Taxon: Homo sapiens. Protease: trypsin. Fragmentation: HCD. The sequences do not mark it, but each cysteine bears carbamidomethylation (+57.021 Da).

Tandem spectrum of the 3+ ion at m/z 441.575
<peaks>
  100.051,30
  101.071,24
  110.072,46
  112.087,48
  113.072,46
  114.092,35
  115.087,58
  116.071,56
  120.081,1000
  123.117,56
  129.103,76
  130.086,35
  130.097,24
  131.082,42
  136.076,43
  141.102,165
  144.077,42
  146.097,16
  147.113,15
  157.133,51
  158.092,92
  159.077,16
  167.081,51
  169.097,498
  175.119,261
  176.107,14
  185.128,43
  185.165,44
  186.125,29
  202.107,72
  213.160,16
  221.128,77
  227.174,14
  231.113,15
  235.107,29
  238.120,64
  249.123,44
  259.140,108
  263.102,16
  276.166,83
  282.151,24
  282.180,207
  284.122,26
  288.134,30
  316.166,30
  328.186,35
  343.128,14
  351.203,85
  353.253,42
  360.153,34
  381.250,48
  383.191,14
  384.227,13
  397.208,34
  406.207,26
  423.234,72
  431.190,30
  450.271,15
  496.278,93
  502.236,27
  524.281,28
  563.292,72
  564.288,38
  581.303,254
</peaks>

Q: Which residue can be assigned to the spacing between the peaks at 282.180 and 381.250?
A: Taking the difference yields 99.070, in agreement with valine (V), residue mass 99.068.

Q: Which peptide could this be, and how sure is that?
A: PALVDFVGTFTR - 0.99

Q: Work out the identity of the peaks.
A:
112.087,R-NH3 immonium
120.081,F immonium
131.082,internal GT-CO
141.102,a2+
157.133,internal AL-CO
158.092,y1-NH3+
159.077,internal GT
169.097,b2+
175.119,y1+
185.128,internal AL
185.165,internal LV-CO
213.160,internal LV
221.128,internal TF-CO
231.113,internal TF-H2O
235.107,internal DF-CO
249.123,internal TF
259.140,y2-NH3+
263.102,internal DF
276.166,y2+
282.151,y5-H2O++
282.180,b3+
328.186,internal LVD
353.253,a4+
381.250,b4+
406.207,y3-NH3+
423.234,y3+
496.278,b5+
524.281,y4+
563.292,y5-H2O+
581.303,y5+

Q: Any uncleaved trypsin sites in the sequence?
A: It has none.